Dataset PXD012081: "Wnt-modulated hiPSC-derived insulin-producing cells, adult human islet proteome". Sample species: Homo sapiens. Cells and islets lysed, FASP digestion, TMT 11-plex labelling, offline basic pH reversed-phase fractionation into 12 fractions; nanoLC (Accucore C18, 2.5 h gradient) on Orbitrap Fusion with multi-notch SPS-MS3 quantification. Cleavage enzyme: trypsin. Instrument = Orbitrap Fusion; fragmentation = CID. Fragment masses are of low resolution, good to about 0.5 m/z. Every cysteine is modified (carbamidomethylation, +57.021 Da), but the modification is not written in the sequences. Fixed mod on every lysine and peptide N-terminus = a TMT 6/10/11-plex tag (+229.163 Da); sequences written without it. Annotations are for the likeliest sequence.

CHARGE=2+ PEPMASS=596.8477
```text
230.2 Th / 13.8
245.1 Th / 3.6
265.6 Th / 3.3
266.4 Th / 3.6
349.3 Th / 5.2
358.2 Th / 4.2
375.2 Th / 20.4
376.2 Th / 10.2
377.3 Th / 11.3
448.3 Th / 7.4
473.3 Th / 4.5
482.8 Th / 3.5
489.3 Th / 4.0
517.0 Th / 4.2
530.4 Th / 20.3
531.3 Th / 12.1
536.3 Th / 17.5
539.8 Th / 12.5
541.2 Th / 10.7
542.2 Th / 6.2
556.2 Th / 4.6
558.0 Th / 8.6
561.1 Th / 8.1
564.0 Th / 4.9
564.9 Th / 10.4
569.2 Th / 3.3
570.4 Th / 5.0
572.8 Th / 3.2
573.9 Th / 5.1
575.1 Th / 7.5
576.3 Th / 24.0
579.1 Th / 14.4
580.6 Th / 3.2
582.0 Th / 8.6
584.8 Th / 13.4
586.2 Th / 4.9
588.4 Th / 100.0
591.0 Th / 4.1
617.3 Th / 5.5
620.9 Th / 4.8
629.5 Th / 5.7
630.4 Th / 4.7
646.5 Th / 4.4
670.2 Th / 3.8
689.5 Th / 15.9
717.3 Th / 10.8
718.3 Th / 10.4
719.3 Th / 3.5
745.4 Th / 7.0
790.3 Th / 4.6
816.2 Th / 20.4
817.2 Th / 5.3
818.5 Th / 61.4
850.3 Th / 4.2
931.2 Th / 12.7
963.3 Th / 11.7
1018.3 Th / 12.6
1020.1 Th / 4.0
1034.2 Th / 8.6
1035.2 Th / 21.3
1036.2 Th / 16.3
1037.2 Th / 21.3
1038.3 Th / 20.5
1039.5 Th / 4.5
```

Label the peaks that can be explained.
375.2 [y3 +LSR] | 617.3 [y5 +LE] | 745.4 [y6 +Q] | 816.2 [y7 +A] | 377.3 [b1 +F] | 448.3 [b2 +A] | 576.3 [b3 +Q] | 689.5 [b4 +L] | 818.5 [b5 +E] | 245.1 [y2-NH3] | 358.2 [y3-NH3] | 349.3 [a1] | 817.2 [y7 M+1]

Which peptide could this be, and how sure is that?
FAQLELSR, 0.99

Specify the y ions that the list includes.
y3, y5, y6 and y7.

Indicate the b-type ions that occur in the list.
b1, b2, b3, b4 and b5.